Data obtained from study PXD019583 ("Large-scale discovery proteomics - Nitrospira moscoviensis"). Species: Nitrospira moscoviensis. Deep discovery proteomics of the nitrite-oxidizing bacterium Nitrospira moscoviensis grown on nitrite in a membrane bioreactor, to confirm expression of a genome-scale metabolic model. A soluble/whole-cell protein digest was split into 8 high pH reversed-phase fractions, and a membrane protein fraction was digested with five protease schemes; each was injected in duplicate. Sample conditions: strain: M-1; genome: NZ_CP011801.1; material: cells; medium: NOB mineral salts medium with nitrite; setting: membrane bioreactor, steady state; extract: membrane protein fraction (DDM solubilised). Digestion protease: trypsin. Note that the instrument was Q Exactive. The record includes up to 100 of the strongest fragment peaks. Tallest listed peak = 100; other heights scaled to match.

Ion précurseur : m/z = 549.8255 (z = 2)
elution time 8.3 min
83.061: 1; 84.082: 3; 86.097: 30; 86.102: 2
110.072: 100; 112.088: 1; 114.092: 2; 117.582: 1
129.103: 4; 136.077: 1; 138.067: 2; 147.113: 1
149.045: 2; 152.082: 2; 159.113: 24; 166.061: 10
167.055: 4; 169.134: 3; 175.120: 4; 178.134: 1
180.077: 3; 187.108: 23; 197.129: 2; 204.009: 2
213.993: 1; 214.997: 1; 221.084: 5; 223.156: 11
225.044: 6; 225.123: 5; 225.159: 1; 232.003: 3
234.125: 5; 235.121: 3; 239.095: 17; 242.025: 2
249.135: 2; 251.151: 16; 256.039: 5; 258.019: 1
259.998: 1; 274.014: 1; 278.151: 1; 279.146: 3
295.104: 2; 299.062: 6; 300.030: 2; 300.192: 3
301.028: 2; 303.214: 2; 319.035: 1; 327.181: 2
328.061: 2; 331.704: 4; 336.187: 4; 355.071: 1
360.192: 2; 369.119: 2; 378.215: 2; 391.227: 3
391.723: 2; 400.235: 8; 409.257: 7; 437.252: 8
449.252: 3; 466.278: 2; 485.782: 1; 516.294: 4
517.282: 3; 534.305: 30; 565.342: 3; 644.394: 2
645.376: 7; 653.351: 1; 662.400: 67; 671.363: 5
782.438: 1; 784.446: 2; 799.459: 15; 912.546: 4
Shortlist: {"SVIHPVYRK": "high"}
Modified residues: none | Formula: C51H83N15O12 | Precursor error: +1.7 ppm | Matched intensity: 74% | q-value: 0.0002 | From protein: Small ribosomal subunit protein uS17 (rpsQ, A0A0K2G9L5) | Precursor neutral mass: 1097.636 Da
Matched peaks: 110.072 = imm H, 662.400 = y5, 534.305 = b5, 86.097 = imm L/I, 159.113 = a2, 187.108 = b2, 251.151 = internal IH, 799.459 = y6, 223.156 = internal IH-CO, 437.252 = b4, 400.235 = y6++, 409.257 = a4, 645.376 = y5-NH3, 129.103 = y1-H2O, 912.546 = y7, 331.704 = y5++, 516.294 = b5-H2O, 84.082 = imm K-NH3, 300.192 = b3, 565.342 = y4, 235.121 = internal HP, 169.134 = internal PV-CO, 449.252 = y3-NH3, 303.214 = y2, 391.723 = y6-NH3++, 197.129 = internal PV, 360.192 = internal PVY, 466.278 = y3, 147.113 = y1, 782.438 = y6-NH3, 136.077 = imm Y, 112.088 = imm R-NH3